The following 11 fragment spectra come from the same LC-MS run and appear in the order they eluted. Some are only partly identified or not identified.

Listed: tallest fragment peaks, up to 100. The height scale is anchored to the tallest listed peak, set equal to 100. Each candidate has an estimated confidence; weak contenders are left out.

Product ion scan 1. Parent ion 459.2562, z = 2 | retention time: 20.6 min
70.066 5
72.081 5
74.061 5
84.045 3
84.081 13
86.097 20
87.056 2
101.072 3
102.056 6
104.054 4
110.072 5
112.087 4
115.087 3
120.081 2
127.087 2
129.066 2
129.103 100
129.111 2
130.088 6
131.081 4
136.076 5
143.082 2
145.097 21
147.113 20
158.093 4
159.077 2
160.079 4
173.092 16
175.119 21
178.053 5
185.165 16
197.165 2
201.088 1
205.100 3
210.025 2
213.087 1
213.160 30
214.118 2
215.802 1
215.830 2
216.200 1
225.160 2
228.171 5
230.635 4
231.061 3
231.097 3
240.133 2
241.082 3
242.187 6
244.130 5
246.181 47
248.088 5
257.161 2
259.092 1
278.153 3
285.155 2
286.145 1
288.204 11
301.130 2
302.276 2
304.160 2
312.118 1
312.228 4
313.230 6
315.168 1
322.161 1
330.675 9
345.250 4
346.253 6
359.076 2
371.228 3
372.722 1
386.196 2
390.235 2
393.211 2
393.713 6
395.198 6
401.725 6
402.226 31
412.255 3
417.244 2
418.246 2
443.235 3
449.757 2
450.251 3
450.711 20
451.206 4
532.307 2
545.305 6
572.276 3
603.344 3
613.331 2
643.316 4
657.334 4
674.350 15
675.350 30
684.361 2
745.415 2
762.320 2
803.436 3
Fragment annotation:
  147.113 y1
  532.307 y5
  603.344 y6
  745.415 y8
  173.092 b2
  244.130 b3
  315.168 b4
  386.196 b5
  129.103 y1-H2O
  130.088 y1-NH3
  74.061 a1
  145.097 a2
  450.251 p-H2O^2+
  84.045 imm E-H2O
  84.081 imm K-NH3
  102.056 imm E
Candidates, best first:
* TAAAAAEKGK	toss-up, 45%

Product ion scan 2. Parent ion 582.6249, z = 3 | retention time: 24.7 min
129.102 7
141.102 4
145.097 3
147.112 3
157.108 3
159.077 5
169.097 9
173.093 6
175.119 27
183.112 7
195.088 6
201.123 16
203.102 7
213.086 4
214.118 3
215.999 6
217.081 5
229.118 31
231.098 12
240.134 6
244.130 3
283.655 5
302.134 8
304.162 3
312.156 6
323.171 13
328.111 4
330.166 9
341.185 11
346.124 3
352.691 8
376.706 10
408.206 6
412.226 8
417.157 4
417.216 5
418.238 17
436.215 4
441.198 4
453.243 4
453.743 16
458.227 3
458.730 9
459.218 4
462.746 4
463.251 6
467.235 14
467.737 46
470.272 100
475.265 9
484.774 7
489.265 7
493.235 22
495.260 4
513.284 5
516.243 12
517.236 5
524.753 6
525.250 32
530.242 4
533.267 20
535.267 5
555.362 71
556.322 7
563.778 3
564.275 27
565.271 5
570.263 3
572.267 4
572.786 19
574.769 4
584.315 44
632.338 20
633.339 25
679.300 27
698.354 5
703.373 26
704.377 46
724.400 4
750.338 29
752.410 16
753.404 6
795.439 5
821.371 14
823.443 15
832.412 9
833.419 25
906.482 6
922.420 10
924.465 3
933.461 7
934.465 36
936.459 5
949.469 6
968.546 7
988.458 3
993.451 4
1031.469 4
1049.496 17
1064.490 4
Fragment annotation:
  175.119 y1
  436.215 y4
  493.235 y5
  564.275 y6
  679.300 y7
  750.338 y8
  821.371 y9
  922.420 y10
  993.451 y11
  1064.490 y12
  412.226 b4
  513.284 b5
  584.315 b6
  341.185 b7^2+
  752.410 b8
  376.706 b8^2+
  823.443 b9
  462.746 b10^2+
  157.108 y1-H2O
  572.267 y13-H2O^2+
  495.260 b5-H2O
  283.655 b6-H2O^2+
  906.482 b10-H2O
  453.743 b10-H2O^2+
  489.265 b11-H2O^2+
  556.322 a6
  240.134 internal APA
  244.130 internal ATA
  463.251 b10^2+ M+1
Candidates, best first:
* RSPATAPAATAADAGSSSR via the M+1 peak	near certain, 99%
Calculated monoisotopic mass: 1743.8500 Da
Species: Ectocarpus siliculosus
Order not fixed by the main ion series: R1-A4

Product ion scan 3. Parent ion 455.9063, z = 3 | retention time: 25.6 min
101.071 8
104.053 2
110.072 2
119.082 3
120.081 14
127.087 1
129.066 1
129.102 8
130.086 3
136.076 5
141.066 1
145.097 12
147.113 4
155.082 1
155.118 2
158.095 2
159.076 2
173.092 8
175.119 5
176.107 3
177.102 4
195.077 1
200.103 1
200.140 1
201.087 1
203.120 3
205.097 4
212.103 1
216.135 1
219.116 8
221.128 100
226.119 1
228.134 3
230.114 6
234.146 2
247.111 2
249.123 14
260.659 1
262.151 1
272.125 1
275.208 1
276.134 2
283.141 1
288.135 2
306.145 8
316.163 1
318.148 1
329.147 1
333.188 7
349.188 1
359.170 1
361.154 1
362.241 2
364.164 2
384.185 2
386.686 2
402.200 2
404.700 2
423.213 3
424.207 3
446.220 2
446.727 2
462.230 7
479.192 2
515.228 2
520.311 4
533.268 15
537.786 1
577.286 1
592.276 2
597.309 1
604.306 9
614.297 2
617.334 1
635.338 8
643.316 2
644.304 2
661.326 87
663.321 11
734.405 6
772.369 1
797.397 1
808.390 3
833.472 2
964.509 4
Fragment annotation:
  147.113 y1
  275.208 y2
  362.241 y3
  520.311 y5
  260.659 y5^2+
  635.338 y6
  734.405 y7
  833.472 y8
  964.509 y9
  597.309 y11^2+
  173.092 b2
  402.200 b4
  129.102 y1-H2O
  130.086 y1-NH3
  617.334 y6-H2O
  537.786 y10-H2O^2+
  155.082 b2-H2O
  384.185 b4-H2O
  515.228 b5-H2O
  614.297 b6-H2O
  145.097 a2
  101.071 imm Q
  104.053 imm M
Candidates, best first:
* TATQMVVDGTSKK	very likely, 90%
Calculated monoisotopic mass: 1364.6970 Da
Precursor error: +0.1 ppm
Species: Ectocarpus siliculosus
Order not fixed by the main ion series: T1-A2, T3-Q4, G9-T10

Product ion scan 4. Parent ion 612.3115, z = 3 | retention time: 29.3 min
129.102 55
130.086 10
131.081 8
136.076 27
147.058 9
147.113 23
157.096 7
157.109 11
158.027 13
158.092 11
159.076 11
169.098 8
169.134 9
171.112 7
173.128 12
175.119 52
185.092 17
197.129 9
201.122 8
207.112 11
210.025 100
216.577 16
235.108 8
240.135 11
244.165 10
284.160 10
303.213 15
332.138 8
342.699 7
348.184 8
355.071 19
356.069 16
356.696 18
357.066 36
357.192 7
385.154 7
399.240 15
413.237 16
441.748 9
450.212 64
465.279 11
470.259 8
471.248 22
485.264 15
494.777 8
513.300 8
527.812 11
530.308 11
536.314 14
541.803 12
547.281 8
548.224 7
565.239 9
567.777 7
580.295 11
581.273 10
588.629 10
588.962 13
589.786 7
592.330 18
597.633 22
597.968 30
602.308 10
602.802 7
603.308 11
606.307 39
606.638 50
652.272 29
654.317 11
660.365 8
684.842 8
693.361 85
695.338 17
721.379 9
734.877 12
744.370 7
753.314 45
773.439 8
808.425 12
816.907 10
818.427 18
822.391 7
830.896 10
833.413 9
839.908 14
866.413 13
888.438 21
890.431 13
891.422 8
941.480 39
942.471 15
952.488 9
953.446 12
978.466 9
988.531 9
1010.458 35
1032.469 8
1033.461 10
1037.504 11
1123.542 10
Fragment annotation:
  175.119 y1
  450.212 y3
  565.239 y4
  652.272 y5
  753.314 y6
  866.413 y7
  953.446 y8
  1010.458 y9
  1123.542 y10
  839.908 y15^2+
  157.109 b2^2+
  356.696 b6^2+
  413.237 b7^2+
  441.748 b8^2+
  485.264 b9^2+
  541.803 b10^2+
  592.330 b11^2+
  693.361 b13^2+
  158.092 y1-NH3
  332.138 y2-NH3
  348.184 b6-NH3^2+
  952.488 b9-NH3
  684.842 b13-NH3^2+
  734.877 b14-H2O^2+
  822.391 b15-NH3^2+
  606.307 p-H2O^3+
  606.638 p-NH3^3+
Candidates, best first:
* RRPTNSLGSLTSDTC(+71.04)R	likely, 75%

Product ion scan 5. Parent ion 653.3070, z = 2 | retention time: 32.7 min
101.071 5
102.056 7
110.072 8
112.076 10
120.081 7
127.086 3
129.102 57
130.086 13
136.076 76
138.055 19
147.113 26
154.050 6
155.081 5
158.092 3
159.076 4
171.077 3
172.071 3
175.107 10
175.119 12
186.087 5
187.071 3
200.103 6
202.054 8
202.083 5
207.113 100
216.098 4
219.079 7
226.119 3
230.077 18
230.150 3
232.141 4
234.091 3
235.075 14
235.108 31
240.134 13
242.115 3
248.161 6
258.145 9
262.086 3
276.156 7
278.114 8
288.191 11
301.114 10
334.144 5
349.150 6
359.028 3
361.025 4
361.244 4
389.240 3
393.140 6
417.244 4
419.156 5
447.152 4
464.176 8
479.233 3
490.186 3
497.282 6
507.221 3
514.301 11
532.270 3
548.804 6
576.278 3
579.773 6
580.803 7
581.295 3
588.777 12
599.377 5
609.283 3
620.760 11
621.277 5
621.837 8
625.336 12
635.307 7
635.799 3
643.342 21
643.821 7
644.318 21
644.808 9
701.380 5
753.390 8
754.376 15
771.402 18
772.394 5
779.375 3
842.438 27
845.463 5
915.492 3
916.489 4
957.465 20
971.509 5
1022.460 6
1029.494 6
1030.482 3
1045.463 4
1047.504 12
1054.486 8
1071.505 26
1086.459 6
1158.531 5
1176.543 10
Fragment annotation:
  147.113 y1
  248.161 y2
  361.244 y3
  514.301 y4
  643.342 y5
  771.402 y6
  842.438 y7
  957.465 y8
  479.233 y8^2+
  1071.505 y9
  235.108 b2
  349.150 b3
  464.176 b4
  129.102 y1-H2O
  130.086 y1-NH3
  230.150 y2-H2O
  625.336 y5-H2O
  753.390 y6-H2O
  754.376 y6-NH3
  1054.486 y9-NH3
  447.152 b4-NH3
  207.113 a2
  159.076 internal DA-CO
  187.071 internal DA
  200.103 internal AQ
  202.083 internal ND-CO
  230.077 internal ND
  278.114 internal YN
  301.114 internal NDA
  393.140 internal YND
  101.071 imm Q
  102.056 imm E
  110.072 imm H
  136.076 imm Y
Candidates, best first:
* AYNDAQEH(+15.99)LTK	very likely, 90%
Calculated monoisotopic mass: 1304.5997 Da
Precursor error: -0.2 ppm
Species: Ectocarpus siliculosus
Order not fixed by the main ion series: A1-Y2

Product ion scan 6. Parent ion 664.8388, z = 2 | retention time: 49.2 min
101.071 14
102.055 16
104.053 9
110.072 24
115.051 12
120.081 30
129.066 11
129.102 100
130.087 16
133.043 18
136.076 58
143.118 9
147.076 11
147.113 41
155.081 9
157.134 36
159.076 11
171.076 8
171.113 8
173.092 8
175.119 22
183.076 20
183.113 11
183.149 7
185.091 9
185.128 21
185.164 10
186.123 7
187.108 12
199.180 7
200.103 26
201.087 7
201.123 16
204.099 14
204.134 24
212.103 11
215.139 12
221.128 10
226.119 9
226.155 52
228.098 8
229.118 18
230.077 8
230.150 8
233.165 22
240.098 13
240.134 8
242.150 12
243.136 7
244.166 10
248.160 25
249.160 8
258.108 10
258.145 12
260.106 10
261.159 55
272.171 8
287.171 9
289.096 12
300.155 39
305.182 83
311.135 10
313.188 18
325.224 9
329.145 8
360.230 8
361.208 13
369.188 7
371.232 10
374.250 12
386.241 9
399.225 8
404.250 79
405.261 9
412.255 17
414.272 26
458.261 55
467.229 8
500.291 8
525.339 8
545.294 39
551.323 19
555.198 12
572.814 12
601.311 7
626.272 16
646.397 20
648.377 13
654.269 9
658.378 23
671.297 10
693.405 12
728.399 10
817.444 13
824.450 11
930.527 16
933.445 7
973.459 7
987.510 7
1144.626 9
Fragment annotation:
  361.208 y3
  458.261 y4
  545.294 y5
  658.378 y6
  229.118 b2
  671.297 b6
  555.198 b5-NH3
  654.269 b6-NH3
  201.123 a2
Candidates, best first:
* LDDNNVISPKVD	very likely, 85%
Calculated monoisotopic mass: 1327.6620 Da
Precursor error: +0.8 ppm
Species: Ectocarpus siliculosus
Order not fixed by the main ion series: L1-D2, D3-V6, K10-D12

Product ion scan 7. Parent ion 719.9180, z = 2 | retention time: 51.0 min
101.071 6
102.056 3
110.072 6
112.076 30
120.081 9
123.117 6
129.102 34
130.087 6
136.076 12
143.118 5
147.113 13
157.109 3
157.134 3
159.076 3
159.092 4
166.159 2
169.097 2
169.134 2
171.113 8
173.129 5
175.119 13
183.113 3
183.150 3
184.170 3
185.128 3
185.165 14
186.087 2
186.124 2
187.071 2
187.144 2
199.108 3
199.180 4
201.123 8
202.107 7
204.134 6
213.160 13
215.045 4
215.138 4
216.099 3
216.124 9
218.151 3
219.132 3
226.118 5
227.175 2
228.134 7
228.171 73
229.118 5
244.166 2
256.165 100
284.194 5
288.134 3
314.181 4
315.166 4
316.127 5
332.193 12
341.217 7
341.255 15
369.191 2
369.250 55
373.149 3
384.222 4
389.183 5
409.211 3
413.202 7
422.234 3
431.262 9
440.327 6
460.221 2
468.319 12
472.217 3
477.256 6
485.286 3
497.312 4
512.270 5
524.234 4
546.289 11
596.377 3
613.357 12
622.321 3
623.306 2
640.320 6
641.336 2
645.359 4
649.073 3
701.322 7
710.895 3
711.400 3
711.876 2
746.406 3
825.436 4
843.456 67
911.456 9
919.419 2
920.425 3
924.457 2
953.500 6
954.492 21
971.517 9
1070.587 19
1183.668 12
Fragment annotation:
  147.113 y1
  204.134 y2
  332.193 y3
  431.262 y4
  546.289 y5
  645.359 y6
  746.406 y7
  843.456 y8
  422.234 y8^2+
  971.517 y9
  1070.587 y10
  1183.668 y11
  256.165 b2
  369.250 b3
  468.319 b4
  596.377 b5
  130.087 y1-NH3
  186.124 y2-H2O
  315.166 y3-NH3
  314.181 y6-H2O^2+
  953.500 y9-H2O
  954.492 y9-NH3
  477.256 y9-H2O^2+
  129.102 a1
  228.171 a2
  341.255 a3
  711.400 p-NH3^2+
  171.113 internal PT-CO
  173.129 internal TV-CO
  183.113 internal TV-H2O
  185.165 internal VI-CO
  186.087 internal QG
  199.108 internal PT
  201.123 internal TV
  213.160 internal VI
  226.118 internal QP
  228.134 internal VQ
  341.217 internal IVQ
  413.202 internal PTVD
  512.270 internal PTVDV
  101.071 imm Q
Candidates, best first:
* K(+27.99)VIVQPTVDVQGK	very likely, 90%
Calculated monoisotopic mass: 1437.8191 Da
Precursor error: +1.6 ppm
Species: Ectocarpus siliculosus
Order not fixed by the main ion series: K1-V2

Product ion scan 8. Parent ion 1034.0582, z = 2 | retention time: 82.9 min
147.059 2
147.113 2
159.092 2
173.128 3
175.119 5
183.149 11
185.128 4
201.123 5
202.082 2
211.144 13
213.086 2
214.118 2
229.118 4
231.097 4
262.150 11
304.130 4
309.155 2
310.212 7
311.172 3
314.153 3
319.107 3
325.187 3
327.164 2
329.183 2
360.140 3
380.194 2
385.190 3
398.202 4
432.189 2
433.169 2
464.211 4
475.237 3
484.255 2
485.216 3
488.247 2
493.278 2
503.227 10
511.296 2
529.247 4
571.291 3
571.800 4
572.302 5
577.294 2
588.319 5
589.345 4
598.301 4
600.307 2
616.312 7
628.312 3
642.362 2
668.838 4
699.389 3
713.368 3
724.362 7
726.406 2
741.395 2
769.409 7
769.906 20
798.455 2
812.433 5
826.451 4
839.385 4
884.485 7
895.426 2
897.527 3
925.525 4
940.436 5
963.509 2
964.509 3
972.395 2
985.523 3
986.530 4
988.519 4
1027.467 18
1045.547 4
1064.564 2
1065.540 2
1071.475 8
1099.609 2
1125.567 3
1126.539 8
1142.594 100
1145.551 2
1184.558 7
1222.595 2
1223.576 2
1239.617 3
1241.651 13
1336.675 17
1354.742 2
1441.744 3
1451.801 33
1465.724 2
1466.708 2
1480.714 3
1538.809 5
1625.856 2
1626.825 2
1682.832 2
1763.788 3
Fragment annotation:
  175.119 y1
  589.345 y5
  988.519 y10
  1045.547 y11
  1142.594 y12
  571.800 y12^2+
  1241.651 y13
  1354.742 y14
  1451.801 y15
  726.406 y15^2+
  1625.856 y16
  185.128 b2
  616.312 b6
  713.368 b7
  826.451 b8
  925.525 b9
  1125.567 y12-NH3
  598.301 b6-H2O
  588.319 a6
  798.455 a8
  897.527 a9
  309.155 internal PGPG
  310.212 internal PIV
  319.107 internal SGC(+71.04)
  329.183 internal ALSG
  385.190 internal C(+71.04)PI
  432.189 internal LSGC(+71.04)
  572.302 y12^2+ M+1
Candidates, best first:
* LALSGC(+71.04)PIVPGPGSASPFGLR	very likely, 85%
Calculated monoisotopic mass: 2066.0983 Da
Precursor error: +1.7 ppm
Species: Ectocarpus siliculosus
Order not fixed by the main ion series: L1-A2, L3-G5, P12-S16, P17-L20

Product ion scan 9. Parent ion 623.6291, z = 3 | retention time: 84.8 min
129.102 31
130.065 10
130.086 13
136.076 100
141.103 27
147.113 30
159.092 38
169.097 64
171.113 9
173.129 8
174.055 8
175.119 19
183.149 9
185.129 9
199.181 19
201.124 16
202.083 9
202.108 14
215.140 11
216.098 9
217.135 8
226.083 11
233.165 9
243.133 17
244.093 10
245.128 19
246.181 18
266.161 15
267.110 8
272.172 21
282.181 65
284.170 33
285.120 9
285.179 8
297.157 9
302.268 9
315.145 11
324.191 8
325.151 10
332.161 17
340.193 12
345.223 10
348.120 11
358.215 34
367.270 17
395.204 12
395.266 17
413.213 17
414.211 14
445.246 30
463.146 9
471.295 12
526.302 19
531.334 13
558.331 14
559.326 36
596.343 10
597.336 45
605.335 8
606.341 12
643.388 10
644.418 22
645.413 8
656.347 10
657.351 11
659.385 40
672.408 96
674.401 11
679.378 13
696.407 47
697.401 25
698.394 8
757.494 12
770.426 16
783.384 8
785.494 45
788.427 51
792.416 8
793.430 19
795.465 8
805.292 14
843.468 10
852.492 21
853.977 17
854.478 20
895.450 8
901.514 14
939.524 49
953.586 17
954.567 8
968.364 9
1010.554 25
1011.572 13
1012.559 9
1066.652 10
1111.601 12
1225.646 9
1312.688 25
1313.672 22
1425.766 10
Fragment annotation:
  147.113 y1
  246.181 y2
  173.129 y3^2+
  531.334 y4
  659.385 y6
  788.427 y7
  901.514 y8
  244.093 b2
  805.292 b6
  968.364 b7
  129.102 y1-H2O
  130.086 y1-NH3
  770.426 y7-H2O
  226.083 b2-H2O
  325.151 b3-H2O
  216.098 a2
  315.145 internal GAW
  414.211 internal GAWV
  463.146 internal DW(+31.99)E
  136.076 imm Y
  159.092 imm W
Candidates, best first:
* ENVDW(+31.99)EYLEGAWVVK	very likely, 85%
Calculated monoisotopic mass: 1867.8628 Da
Precursor error: +1.4 ppm
Species: Ectocarpus siliculosus
Order not fixed by the main ion series: E1-N2, V3-E6, G10-A11

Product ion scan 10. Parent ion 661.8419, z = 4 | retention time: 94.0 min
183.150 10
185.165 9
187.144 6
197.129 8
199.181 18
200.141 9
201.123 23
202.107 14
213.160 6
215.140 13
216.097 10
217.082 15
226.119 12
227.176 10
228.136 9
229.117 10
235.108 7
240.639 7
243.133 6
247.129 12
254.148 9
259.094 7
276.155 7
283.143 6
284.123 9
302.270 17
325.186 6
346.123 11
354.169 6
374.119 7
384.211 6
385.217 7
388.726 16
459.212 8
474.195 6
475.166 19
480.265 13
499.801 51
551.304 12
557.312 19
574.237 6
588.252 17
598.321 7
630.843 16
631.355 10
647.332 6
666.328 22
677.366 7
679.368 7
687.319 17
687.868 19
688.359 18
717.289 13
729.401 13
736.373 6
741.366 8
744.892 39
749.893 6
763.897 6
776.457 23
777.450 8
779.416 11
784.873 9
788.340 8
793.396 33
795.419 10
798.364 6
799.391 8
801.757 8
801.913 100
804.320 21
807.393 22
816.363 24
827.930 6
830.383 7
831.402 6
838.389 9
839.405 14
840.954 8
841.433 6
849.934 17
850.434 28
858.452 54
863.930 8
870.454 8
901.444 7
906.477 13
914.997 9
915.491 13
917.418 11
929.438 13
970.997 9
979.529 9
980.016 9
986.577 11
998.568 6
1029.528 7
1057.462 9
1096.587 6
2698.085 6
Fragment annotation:
  729.401 y6
  499.801 y8^2+
  557.312 y9^2+
  630.843 y10^2+
  687.868 y11^2+
  744.892 y12^2+
  801.913 y13^2+
  858.452 y14^2+
  914.997 y15^2+
  979.529 y16^2+
  217.082 b2
  346.123 b3
  475.166 b4
  588.252 b5
  687.319 b6
  816.363 b7
  929.438 b8
  1096.587 y9-NH3
  736.373 y12-NH3^2+
  793.396 y13-NH3^2+
  849.934 y14-NH3^2+
  906.477 y15-NH3^2+
  970.997 y16-NH3^2+
  901.444 a8
  185.165 internal LV-CO
  199.181 internal II-CO
  200.141 internal IN-CO
  201.123 internal VE-CO
  213.160 internal LV
  215.140 internal EL-CO
  227.176 internal II
  228.136 internal IN
  229.117 internal VE
  243.133 internal EL
  259.094 internal EE
  374.119 internal DEE
  385.217 internal DLR
  850.434 y14-NH3^2+ M+1
  915.491 y15^2+ M+1
Candidates, best first:
* TDEELVEIINNNFDLRPGC(+57.02)LLR(+14.02)	toss-up, 60%
* TDEELVEIINNNFDLR(+14.02)PGC(+57.02)LLR	long shot, 25%
The doubt is over which residue is modified.
Species: Ectocarpus siliculosus

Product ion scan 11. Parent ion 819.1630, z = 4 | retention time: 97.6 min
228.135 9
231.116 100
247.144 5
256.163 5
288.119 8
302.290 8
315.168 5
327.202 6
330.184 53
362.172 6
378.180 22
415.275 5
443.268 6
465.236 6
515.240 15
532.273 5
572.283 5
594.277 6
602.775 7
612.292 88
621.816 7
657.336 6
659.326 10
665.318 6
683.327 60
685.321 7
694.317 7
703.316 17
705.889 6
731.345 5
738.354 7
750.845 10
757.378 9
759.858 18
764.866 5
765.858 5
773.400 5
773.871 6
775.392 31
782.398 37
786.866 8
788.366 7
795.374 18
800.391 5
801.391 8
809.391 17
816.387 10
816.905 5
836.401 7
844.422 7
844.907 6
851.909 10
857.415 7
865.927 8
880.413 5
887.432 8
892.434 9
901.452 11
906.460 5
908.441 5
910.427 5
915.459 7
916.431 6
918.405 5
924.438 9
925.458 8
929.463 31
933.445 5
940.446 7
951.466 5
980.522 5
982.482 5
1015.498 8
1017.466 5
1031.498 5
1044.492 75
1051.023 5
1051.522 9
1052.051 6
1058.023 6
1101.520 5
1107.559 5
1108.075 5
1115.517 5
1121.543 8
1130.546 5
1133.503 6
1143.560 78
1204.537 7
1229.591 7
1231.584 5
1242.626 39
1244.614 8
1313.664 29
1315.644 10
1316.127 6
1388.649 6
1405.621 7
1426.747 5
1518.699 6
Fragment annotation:
  378.180 y3
  515.240 y4
  612.292 y5
  683.327 y6
  782.398 y7
  929.463 y8
  465.236 y8^2+
  1044.492 y9
  1143.560 y10
  572.283 y10^2+
  1242.626 y11
  621.816 y11^2+
  1313.664 y12
  657.336 y12^2+
  1426.747 y13
  1315.644 y24^2+
  231.116 b2
  330.184 b3
  443.268 b4
  924.438 b17^2+
  880.413 b16-NH3^2+
  415.275 a4
  228.135 internal IN
  247.144 internal FV
  256.163 internal ALA
  288.119 internal SEA
  315.168 internal INS
  327.202 internal VIN
  362.172 internal VDF
Candidates, best first:
* MVVINSPNDFKDVTSEALAVVDFVAPHC(+71.04)GK	likely, 75%

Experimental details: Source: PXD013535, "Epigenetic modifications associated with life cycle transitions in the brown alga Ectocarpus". The material is from Ectocarpus siliculosus. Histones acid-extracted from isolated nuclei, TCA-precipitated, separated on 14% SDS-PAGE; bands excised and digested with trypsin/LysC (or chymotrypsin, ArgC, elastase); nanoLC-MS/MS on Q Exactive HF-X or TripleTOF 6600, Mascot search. Digestion protease: trypsin. Mass spectrometer: Q Exactive HF-X. Fragmentation method: HCD.